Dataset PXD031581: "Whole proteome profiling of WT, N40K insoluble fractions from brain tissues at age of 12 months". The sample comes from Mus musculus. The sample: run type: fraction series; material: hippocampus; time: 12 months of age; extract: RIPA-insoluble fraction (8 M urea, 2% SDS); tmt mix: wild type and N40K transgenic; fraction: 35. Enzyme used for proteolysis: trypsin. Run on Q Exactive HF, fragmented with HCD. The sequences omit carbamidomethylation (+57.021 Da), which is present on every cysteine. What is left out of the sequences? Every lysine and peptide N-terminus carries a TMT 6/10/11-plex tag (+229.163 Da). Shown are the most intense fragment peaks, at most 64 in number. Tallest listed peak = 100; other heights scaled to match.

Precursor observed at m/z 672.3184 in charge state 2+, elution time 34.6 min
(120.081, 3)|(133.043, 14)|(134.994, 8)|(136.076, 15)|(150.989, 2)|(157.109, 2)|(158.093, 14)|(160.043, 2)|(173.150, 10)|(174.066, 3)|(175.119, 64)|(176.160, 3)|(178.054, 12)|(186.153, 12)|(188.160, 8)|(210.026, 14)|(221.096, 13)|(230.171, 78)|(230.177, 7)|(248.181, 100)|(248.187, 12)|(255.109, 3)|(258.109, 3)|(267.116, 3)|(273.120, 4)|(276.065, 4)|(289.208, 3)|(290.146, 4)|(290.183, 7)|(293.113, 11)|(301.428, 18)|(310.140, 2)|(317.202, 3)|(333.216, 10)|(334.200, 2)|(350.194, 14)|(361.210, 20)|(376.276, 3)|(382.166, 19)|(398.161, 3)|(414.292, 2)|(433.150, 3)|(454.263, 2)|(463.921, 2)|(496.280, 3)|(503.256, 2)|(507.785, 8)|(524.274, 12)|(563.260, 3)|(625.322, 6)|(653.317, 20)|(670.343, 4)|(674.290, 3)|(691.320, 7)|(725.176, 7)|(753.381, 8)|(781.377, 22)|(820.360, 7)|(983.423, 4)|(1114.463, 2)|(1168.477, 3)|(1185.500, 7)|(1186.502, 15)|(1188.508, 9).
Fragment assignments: [(175.119, "y1"), (290.146, "y2"), (563.260, "y4"), (691.320, "y5"), (820.360, "y6"), (983.423, "y7"), (361.210, "b1"), (524.274, "b2"), (653.317, "b3"), (781.377, "b4"), (157.109, "y1-H2O"), (158.093, "y1-NH3"), (273.120, "y2-NH3"), (433.150, "y3-NH3"), (674.290, "y5-NH3"), (333.216, "a1"), (496.280, "a2"), (625.322, "a3"), (753.381, "a4"), (133.043, "immonium C(cam)"), (136.076, "immonium Y"), (230.171, "whole tag")]
Leading candidate: MYEQLCDR
Certainty: 99%
Elemental formula: C53[13C]4H91N14[15N]O18S2
Theoretical neutral mass: 1342.6212 Da
Mass error: +0.7 ppm
Cleavages seen: 6 of 7
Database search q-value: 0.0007
Species: Mus musculus
Precursor neutral mass: 1342.622 Da
Order not fixed by the main ion series: L5-C6